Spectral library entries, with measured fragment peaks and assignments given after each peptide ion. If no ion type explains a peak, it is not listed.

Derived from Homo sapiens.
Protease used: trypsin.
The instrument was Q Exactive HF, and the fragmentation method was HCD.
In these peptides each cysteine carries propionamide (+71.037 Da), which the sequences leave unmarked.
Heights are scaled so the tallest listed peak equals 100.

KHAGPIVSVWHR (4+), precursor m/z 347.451
- 110.072 (30.0) <immonium H>
- 129.066 (6.8) <int. AG>
- 158.093 (7.9) <y1-17>
- 159.092 (31.4) <immonium W>
- 159.113 (37.1) <int. VS-28>
- 175.119 (100.0) <y1>
- 187.108 (16.6) <int. VS>
- 241.120 (10.3) <y3-17^2>
- 246.140 (11.7) <b5^2>
- 249.134 (11.2) <b2-17>
- 249.633 (12.8) <y3^2>
- 266.162 (9.6) <b2>
- 299.167 (9.9) <y4^2>
- 312.178 (39.9) <y2>
- 331.860 (6.6) <y8^3>
- 342.683 (23.8) <y5^2>
- 377.194 (37.0) <b4-17>
- 392.218 (18.0) <y6^2>
- 394.220 (22.4) <b4>
- 498.258 (84.9) <y3>
- 597.326 (27.6) <y4>
- 604.358 (11.0) <b6>
- 684.358 (66.4) <y5>
- 783.428 (14.1) <y6>
Assignment confidence: 0.99

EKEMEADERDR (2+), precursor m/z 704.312
- 112.087 (3.1) <immonium R-17>
- 175.119 (37.8) <y1>
- 240.135 (9.0) <b2-18>
- 258.144 (4.7) <b2>
- 290.147 (3.1) <y2>
- 369.176 (5.0) <b3-18>
- 387.189 (4.7) <b3>
- 401.179 (3.6) <int. DER>
- 428.239 (2.7) <y3-18>
- 446.252 (2.7) <y3>
- 511.224 (11.0) <y8^2>
- 557.283 (6.4) <y4-18>
- 575.292 (17.5) <y4>
- 575.747 (6.7) <y9^2>
- 629.257 (2.3) <b5-18>
- 630.786 (2.5) <y10-18^2>
- 631.280 (2.9) <y10-17^2>
- 639.793 (14.4) <y10^2>
- 695.309 (100.0) <p-18^2>
- 743.349 (2.8) <y6-18>
- 744.331 (3.8) <y6-17>
- 761.351 (4.3) <y6>
- 815.336 (4.2) <b7-18>
- 833.336 (9.9) <b7>
- 873.376 (3.2) <y7-17>
- 890.393 (2.3) <y7>
- 1004.416 (5.9) <y8-17>
- 1021.453 (2.6) <y8>
- 1133.453 (6.6) <y9-17>
- 1150.499 (2.7) <y9>
- 1215.508 (3.4) <b10-18>
- 1233.510 (22.2) <b10>
Assignment confidence: 0.99

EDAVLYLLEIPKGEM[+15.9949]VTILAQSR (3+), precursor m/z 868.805
- 185.129 (7.2) <int. LA>
- 215.139 (8.3) <int. TI>
- 226.154 (18.5) <int. PK>
- 227.176 (7.0) <int. LL>
- 243.134 (17.2) <int. LE>
- 245.077 (17.1) <b2>
- 249.160 (6.4) <int. LY-28>
- 277.155 (15.4) <int. LY>
- 286.140 (10.3) <int. DAV>
- 298.103 (12.6) <b3-18>
- 316.114 (42.2) <b3>
- 356.219 (16.0) <int. LLE>
- 387.189 (9.3) <a4>
- 397.171 (17.9) <b4-18>
- 415.182 (21.3) <b4>
- 461.248 (13.8) <y4>
- 510.256 (13.7) <b5-18>
- 519.283 (20.8) <int. YLLE>
- 528.268 (12.1) <b5>
- 574.333 (17.1) <y5>
- 673.320 (10.4) <b6-18>
- 674.870 (9.7) <y12^2>
- 687.421 (10.4) <y6>
- 723.393 (100.0) <y13^2>
- 779.936 (24.3) <y14^2>
- 788.464 (21.7) <y7>
- 804.424 (9.2) <b7>
- 835.455 (7.6) <y15-18^2>
- 844.459 (14.6) <y15^2>
- 887.541 (8.9) <y8>
- 900.998 (23.6) <y16^2>
- 957.543 (25.2) <y17^2>
- 1007.069 (11.8) <y18-64^2>
- 1034.560 (6.9) <y9>
- 1039.075 (24.5) <y18^2>
- 1063.610 (9.3) <y19-64^2>
- 1095.616 (16.2) <y19^2>
- 1156.640 (13.3) <y11-64>
- 1220.629 (26.0) <y11>
- 1381.782 (46.7) <y13-64>
- 1445.781 (59.2) <y13>
Assignment confidence: 0.99